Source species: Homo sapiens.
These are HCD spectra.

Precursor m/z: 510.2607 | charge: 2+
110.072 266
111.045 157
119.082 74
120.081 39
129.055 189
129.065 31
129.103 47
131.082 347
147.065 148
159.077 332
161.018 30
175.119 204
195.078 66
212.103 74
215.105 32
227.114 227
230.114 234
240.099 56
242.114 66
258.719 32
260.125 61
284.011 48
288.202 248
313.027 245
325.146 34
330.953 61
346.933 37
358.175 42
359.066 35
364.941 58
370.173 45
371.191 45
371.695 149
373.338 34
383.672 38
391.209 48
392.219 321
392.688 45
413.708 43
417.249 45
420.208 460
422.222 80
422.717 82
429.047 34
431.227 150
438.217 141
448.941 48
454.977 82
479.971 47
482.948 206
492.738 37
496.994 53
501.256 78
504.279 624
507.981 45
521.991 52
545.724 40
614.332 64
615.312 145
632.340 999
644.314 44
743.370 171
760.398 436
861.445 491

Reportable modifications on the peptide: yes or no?
None to report.

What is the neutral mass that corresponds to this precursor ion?
Applying (m/z − 1.00728) × 2 yields 1018.507 Da.

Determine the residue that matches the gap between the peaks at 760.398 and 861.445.
The peaks are 101.047 apart, matching threonine (T) with residue mass 101.048.

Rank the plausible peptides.
  SATQQSELR 99%

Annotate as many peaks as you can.
a2 131.08, b2 159.08, y1 175.12, internal-TQ-H2O 212.10, internal-TQ 230.11, b3-H2O 242.11, b3 260.13, y2 288.20, internal-TQQ 358.18, b4-H2O 370.17, y6-H2O++ 371.70, y3 417.25, y7-H2O++ 422.22, y7-NH3++ 422.72, y7++ 431.23, parent-H2O++ 501.26, y4 504.28, y5-H2O 614.33, y5-NH3 615.31, y5 632.34, y6-NH3 743.37, y6 760.40, y7 861.45